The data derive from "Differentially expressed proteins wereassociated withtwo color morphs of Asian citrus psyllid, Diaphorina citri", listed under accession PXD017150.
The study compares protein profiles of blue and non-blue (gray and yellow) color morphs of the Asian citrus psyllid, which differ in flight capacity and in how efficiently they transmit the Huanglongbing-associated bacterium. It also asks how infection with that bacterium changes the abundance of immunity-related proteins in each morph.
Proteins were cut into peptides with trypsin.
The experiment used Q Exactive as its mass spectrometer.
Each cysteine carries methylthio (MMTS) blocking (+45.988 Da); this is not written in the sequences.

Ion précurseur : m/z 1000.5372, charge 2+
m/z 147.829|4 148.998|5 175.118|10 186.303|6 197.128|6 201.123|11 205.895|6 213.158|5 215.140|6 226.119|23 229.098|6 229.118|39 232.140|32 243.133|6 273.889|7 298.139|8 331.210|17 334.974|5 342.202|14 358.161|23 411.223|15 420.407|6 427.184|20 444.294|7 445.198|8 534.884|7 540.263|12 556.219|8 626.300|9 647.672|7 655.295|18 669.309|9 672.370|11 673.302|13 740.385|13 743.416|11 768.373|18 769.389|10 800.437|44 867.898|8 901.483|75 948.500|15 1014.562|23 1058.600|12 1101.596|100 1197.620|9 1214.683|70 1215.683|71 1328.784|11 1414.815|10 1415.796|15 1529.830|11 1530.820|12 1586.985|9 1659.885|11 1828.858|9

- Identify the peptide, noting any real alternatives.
  #1 VEIEDSIISLTGANNIVGR, probability 99%

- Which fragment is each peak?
  y11+ 1101.596; y9+ 901.483; y12+ 13C 1215.683; y12+ 1214.683; y8+ 800.437; b2+ 229.118; y2+ 232.140; y10+ 1014.562; internal IED 358.161; b6-H2O+ 655.295; b7-H2O+ 768.373; y3+ 331.210; b3+ 342.202; b6+ 673.302; y15+ 1529.830; a2+ 201.123; y6+ 672.370; y7+ 743.416; y14+ 1414.815; y1+ 175.118; y4+ 444.294; internal LT 215.140; internal EI 243.133; internal LT-H2O 197.128; internal IV 213.158

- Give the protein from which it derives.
  superoxide dismutase (CuZN SOD, C5NS97), residues 111 to 129 (not unique: other genes encoding it, 1).

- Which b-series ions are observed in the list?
  b2, b3 and b6.

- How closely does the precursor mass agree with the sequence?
  Calculation gives m/z 1000.5366, hence an error of +0.6 ppm.